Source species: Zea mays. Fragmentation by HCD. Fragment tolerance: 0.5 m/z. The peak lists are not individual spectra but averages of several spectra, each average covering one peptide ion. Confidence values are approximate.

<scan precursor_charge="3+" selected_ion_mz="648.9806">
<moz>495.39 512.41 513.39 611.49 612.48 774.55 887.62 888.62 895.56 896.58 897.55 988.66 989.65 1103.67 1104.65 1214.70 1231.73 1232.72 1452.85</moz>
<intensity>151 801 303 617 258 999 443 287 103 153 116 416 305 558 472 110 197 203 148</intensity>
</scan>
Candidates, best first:
1. C(cam)SFVGYQDTLYVHSLR | 0.90
Theoretical neutral mass: 1943.9200 Da
Order taken from the database: C1-Y6, H13-R16
Peaks accounted for: 512.41 is y4+, 513.39 is y4+ isotope, 611.49 is y5+, 612.48 is y5+ isotope, 774.55 is y6+, 887.62 is y7+, 888.62 is y7+ isotope, 988.66 is y8+, 989.65 is y8+ isotope, 1103.67 is y9+, 1104.65 is y9+ isotope, 1214.70 is y10-NH3+, 1231.73 is y10+